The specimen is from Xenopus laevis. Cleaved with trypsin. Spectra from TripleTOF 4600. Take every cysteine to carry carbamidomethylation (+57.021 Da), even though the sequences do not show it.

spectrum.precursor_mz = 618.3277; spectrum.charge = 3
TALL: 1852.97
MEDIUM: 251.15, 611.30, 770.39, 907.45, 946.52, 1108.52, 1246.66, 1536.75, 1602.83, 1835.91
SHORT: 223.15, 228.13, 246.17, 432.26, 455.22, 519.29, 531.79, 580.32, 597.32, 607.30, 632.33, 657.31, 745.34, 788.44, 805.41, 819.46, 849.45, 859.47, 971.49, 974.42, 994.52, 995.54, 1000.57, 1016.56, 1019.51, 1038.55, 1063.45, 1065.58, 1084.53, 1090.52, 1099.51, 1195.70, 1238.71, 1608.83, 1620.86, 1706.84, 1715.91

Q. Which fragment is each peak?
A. y9+ (946.52); y11+ (1246.66); y14+ (1602.83); y15+ (1715.91); b2+ (251.15); b6+ (770.39); b7+ (907.45); b9+ (1108.52); b10++ (611.30); b13+ (1536.75); b15+ (1706.84); y10-H2O+ (1065.58); y15-H2O++ (849.45); b9-H2O+ (1090.52); a2+ (223.15); p+ (1852.97)

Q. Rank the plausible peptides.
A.
  HLNLEYHSNLISDAVK: 99%

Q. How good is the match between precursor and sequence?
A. Referenced to the computed m/z of 618.3232, the error is +7.2 ppm.

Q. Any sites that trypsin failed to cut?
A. Missed sites: 0.

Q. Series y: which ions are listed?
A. y9, y11, y14 and y15.